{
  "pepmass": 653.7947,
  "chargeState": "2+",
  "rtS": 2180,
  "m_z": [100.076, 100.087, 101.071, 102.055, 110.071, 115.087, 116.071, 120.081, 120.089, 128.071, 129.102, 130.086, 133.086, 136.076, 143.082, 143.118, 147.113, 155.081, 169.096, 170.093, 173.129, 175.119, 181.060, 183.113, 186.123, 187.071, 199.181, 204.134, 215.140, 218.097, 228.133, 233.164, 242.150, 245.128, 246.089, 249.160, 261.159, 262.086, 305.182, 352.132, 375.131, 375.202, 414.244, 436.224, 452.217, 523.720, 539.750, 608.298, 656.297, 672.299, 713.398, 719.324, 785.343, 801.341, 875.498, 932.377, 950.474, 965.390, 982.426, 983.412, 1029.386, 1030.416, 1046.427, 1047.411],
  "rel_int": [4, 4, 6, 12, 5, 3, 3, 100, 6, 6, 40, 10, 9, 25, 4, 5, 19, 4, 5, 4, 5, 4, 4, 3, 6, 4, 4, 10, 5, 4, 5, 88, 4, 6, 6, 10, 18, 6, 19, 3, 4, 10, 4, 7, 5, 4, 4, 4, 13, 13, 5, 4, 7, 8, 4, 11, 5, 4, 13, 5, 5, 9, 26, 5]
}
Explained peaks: Imm-E 102.055; Imm-F 120.081; y1-H2O 129.102; y1-NH3 130.086; Imm-Y 136.076; y1 147.113; y2-H2O 186.123; internal-EG 187.071; y2 204.134; internal-NM-CO 218.097; internal-IN 228.133; a2 233.164; internal-NM 246.089; b2 261.159; y3 305.182; internal-NME 375.131; b3 375.202; y4 452.217; y9²⁺ 523.720; y6 672.299; y7 801.341; y8 932.377; y9-CH4SO 982.426; y9 1046.427
Possible peptides:
1) FINMEGYM[Oxidation]TGK - 0.70
2) FINM[Oxidation]EGYMTGK - 0.30
Protein match: Pyridine nucleotide-disulfide oxidoreductase (HMP0721_2297, E6MJW2)
Position in protein: 146-156
Species: Pseudoramibacter alactolyticus
Measured neutral mass: 1305.575 Da

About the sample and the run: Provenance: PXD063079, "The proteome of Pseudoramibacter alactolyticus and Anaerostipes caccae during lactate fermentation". Species listed for the study: Anaerostipes caccae and Pseudoramibacter alactolyticus. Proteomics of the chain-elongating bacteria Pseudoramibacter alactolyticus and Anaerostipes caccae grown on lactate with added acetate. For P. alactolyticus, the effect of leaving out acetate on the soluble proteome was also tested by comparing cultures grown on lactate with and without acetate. Experimental condition: material: cells; time: mid-exponential phase. Digested with trypsin. Mass spectrometer: Q Exactive. Fragmentation method: HCD.